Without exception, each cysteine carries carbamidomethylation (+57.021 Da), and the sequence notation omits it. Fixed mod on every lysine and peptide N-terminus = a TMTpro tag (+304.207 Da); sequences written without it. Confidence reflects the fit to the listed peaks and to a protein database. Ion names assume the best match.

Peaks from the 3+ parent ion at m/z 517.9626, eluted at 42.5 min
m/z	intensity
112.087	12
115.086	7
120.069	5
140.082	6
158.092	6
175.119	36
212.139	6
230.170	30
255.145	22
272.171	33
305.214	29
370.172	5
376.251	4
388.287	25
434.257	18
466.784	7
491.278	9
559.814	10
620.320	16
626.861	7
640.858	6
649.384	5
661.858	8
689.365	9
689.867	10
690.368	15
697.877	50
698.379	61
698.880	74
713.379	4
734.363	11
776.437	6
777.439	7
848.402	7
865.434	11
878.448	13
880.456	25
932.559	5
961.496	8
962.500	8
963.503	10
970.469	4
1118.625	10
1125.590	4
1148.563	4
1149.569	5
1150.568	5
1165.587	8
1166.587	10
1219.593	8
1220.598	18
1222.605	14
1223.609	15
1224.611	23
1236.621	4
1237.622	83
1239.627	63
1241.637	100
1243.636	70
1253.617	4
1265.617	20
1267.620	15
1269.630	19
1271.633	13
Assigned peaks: 112.087 -> immonium R-NH3, 158.092 -> y1-NH3, 175.119 -> y1, 255.145 -> y2-NH3, 272.171 -> y2, 305.214 -> tag ion, 434.257 -> b1, 466.784 -> y5++, 491.278 -> b2, 559.814 -> y7++, 620.320 -> b3, 640.858 -> b6++, 734.363 -> b4, 776.437 -> parent++, 848.402 -> b5, 932.559 -> y5, 1118.625 -> y7
Best match: EGENNKPR (confidence 99%)
PTMs: only the fixed ones
Calculated monoisotopic mass: 1550.8662 Da
Mass error: -0.1 ppm
Intensity explained: 21%
Bonds covered: 7 of 7
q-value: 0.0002
Taxon: Homo sapiens
Observed mass: 1550.866 Da
Order not shown by the fragments: none

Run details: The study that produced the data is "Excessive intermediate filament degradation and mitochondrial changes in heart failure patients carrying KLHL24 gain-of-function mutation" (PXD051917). Biological source: Homo sapiens. Proteins were proteolysed with trypsin. Fragmentation by HCD; spectra measured on Orbitrap Exploris 480.